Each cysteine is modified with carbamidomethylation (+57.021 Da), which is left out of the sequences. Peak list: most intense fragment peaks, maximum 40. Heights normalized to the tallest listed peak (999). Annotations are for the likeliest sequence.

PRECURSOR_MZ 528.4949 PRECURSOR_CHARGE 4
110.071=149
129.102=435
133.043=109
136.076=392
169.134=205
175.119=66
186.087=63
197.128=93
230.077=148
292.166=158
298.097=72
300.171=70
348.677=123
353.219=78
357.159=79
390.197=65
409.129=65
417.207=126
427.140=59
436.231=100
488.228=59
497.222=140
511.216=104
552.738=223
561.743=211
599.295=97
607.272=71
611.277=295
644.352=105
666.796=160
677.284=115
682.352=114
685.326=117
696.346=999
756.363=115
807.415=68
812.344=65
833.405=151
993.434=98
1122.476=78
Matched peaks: 696.346 -> y5, 136.076 -> imm. Y, 611.277 -> y9++, 552.738 -> y8-H2O++, 561.743 -> y8++, 169.134 -> int. PV-CO, 666.796 -> y10-NH3++, 292.166 -> b2, 833.405 -> y6, 110.071 -> imm. H, 497.222 -> y7++, 417.207 -> y6++, 348.677 -> y5++, 133.043 -> imm. C(cam), 436.231 -> y3, 993.434 -> y7, 599.295 -> y4, 197.128 -> int. PV, 357.159 -> int. PVC, 1122.476 -> y8, 298.097 -> int. CH, 607.272 -> y14+++, 175.119 -> y1, 409.129 -> int. ECH-H2O, 812.344 -> y12++, 427.140 -> int. ECH
What it could be:
1. YKPVCNQVECHPYFNR, 0.99
Modifications: only the fixed ones
Formula: C93H135N27O26S2
Calculated monoisotopic mass: 2109.9513 Da
Mass error: -0.4 ppm
Share of listed intensity explained: 73%
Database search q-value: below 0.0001
Organism: Homo sapiens
Order taken from the database: Y1-K2, P3-V4, C5-Q7, F14-N15

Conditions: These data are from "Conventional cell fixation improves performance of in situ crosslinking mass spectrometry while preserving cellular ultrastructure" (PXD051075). The study covers Escherichia coli and Homo sapiens. Conditions of this sample: strain: A549; material: cells; treatment: 4% formaldehyde fixation; dose: 1 mM labeling reagent; time: 30 min labeling; medium: Ham's F-12K with 10% FBS. Proteins were subjected to digestion with trypsin. Instrument: Orbitrap Eclipse (fragmentation by HCD).